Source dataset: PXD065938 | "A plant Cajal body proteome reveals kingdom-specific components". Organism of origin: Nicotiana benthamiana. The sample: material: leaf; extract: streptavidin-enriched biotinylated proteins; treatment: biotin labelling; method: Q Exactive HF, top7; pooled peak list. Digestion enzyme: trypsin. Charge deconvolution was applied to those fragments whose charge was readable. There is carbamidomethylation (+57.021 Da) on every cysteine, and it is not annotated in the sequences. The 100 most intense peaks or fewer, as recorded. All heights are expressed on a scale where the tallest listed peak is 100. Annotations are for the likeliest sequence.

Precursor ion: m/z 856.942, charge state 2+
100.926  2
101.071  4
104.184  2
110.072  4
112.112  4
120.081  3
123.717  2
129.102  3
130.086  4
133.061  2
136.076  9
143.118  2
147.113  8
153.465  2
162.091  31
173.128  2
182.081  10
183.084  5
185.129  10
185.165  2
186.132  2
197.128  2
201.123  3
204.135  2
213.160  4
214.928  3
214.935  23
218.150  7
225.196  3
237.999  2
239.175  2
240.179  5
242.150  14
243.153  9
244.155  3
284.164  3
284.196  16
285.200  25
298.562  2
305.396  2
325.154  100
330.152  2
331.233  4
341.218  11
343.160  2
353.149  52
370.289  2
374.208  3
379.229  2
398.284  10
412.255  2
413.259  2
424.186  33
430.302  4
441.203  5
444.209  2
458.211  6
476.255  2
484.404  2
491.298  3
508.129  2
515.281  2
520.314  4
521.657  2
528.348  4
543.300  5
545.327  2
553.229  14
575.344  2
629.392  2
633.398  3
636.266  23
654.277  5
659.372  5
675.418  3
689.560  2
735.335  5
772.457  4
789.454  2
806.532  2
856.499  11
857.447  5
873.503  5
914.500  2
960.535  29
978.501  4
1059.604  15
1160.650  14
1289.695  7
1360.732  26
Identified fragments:
y1: 147.113
y2: 218.150
y3: 331.233
y4: 430.302
y5: 545.327
y6: 659.372
y7: 772.457
y8: 873.503
y9: 960.535
y10: 1059.604
y11: 1160.650
y12: 1289.695
y13: 1360.732
b2: 353.149
b3: 424.186
b4: 553.229
b5: 654.277
y1-H2O: 129.102
y1-NH3: 130.086
y2-NH3: 201.123
b5-H2O: 636.266
b6-H2O: 735.335
a1: 162.091
a2: 325.154
int(LA): 185.129
int(VL-CO): 185.165
int(VL): 213.160
int(VLA): 284.196
int(LND): 343.160
int(TLND): 444.209
imm Y: 136.076
int(LA) isotope: 186.132
ID: [Delta:H(2)C(2)]-YYAETVSTLNDVLAK
Estimated probability: 85%
Explained intensity: 64%
Neutral mass: 1711.869 Da
Order not fixed by the main ion series: Y1-Y2